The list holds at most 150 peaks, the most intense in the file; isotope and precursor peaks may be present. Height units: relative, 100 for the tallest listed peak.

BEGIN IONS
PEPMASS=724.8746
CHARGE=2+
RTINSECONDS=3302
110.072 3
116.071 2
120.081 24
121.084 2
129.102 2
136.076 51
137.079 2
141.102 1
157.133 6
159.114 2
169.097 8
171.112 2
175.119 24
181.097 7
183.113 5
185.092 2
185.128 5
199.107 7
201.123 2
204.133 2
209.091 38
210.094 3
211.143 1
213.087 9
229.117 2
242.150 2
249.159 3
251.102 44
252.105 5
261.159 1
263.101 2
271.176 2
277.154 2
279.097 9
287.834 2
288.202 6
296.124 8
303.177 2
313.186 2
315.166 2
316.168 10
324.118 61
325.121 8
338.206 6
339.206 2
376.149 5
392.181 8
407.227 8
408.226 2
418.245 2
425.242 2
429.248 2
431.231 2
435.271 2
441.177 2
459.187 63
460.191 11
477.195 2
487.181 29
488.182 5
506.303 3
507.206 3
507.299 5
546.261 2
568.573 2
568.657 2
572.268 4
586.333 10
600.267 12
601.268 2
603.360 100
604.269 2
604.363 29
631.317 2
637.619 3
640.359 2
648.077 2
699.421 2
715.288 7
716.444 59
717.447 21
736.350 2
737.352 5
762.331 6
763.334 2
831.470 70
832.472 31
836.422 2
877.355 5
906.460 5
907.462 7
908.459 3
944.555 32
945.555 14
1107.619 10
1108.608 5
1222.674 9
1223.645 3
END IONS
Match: EPDYLDIPAFLR - 0.99
Mods: none; Molecular formula: C68H101N15O20; Mass error: -0.1 ppm; Explained intensity: 76%; Bond coverage: 9 of 11; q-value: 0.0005; Order not shown by the fragments: E1-D3
Annotation: 120.081 -> F immonium, 121.084 -> F immonium isotope, 136.076 -> Y immonium, 137.079 -> Y immonium isotope, 141.102 -> internal-PA-CO, 169.097 -> internal-PA, 175.119 -> y1+, 185.092 -> internal-PD-CO, 199.107 -> a2+, 201.123 -> internal-LD-CO, 209.091 -> b2-H2O+, 210.094 -> b2-H2O+ isotope, 211.143 -> internal-IP, 213.087 -> internal-PD, 229.117 -> internal-LD, 249.159 -> internal-YL-CO, 251.102 -> internal-DY-CO, 252.105 -> internal-DY-CO isotope, 261.159 -> internal-FL, 271.176 -> y2-NH3+, 277.154 -> internal-YL, 279.097 -> internal-DY, 288.202 -> y2+, 324.118 -> b3-H2O+, 325.121 -> b3-H2O+ isotope, 376.149 -> internal-PDY, 392.181 -> internal-DYL, 418.245 -> y3-NH3+, 429.248 -> internal-IPAF, 435.271 -> y3+, 487.181 -> b4-H2O+, 488.182 -> b4-H2O+ isotope, 506.303 -> y4+, 507.206 -> internal-DYLD, 586.333 -> y5-NH3+, 600.267 -> b5-H2O+, 601.268 -> b5-H2O+ isotope, 603.360 -> y5+, 604.363 -> y5+ isotope, 699.421 -> y6-NH3+, 715.288 -> b6-H2O+, 716.444 -> y6+, 717.447 -> y6+ isotope, 831.470 -> y7+, 832.472 -> y7+ isotope, 944.555 -> y8+, 945.555 -> y8+ isotope, 1107.619 -> y9+

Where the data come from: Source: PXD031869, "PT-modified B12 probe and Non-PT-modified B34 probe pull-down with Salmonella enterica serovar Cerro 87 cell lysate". Material from Salmonella enterica subsp. enterica serovar Cerro was analysed. Experimental condition: strain: Cerro 87; material: cell lysate pull-down; medium: LB; treatment: PT-modified DNA probe B12 pull-down. The proteins underwent trypsin digestion. The instrument was Q Exactive.